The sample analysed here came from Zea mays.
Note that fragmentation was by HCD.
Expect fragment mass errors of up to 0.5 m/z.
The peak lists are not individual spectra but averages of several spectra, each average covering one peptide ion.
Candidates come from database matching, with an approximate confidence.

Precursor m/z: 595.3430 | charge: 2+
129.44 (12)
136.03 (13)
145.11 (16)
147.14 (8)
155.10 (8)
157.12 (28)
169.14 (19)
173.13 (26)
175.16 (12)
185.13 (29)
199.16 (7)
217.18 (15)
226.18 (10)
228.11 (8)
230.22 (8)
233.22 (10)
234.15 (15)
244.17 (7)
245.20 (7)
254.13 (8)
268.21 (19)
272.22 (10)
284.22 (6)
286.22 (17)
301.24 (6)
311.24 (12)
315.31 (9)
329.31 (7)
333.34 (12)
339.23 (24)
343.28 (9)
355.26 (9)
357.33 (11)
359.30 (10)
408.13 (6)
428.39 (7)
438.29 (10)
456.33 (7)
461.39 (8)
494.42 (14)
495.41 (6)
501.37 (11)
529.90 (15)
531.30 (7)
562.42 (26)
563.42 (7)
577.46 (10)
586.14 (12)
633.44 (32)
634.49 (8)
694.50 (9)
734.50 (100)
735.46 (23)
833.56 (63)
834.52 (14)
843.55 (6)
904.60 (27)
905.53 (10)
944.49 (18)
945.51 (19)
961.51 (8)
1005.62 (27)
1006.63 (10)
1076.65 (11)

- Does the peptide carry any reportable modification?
  No reportable modification.

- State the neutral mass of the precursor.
  Computed: 1188.671 Da. Method: (m/z − 1.00728) × 2.

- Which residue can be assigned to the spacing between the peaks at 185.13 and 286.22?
  They sit 101.09 apart, and that matches threonine (T) (residue mass 101.05).

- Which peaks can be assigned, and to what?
  147.14 → y1
234.15 → y2
333.34 → y3
461.39 → y4
562.42 → y5
633.44 → y6
734.50 → y7
833.56 → y8
904.60 → y9
1005.62 → y10
1076.65 → y11
185.13 → b2
286.22 → b3
357.33 → b4
456.33 → b5
217.18 → y2-NH3
315.31 → y3-H2O
268.21 → b3-H2O
339.23 → b4-H2O
438.29 → b5-H2O
157.12 → a2
329.31 → a4
428.39 → a5
563.42 → y5 13C
634.49 → y6 13C
735.46 → y7 13C
834.52 → y8 13C
905.53 → y9 13C
1006.63 → y10 13C

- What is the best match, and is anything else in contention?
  {"LATAVTATQVSK": 0.99}

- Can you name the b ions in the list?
  b2, b3, b4 and b5.

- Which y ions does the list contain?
  y1, y2, y3, y4, y5, y6, y7, y8, y9, y10 and y11.

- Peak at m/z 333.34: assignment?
  Identity of m/z 333.34: y3 - the last 3 residues (VSK), charge 1+.

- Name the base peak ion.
  The peak at m/z 734.50 is assigned to y7, which represents the last 7 residues (TATQVSK), charge 1+.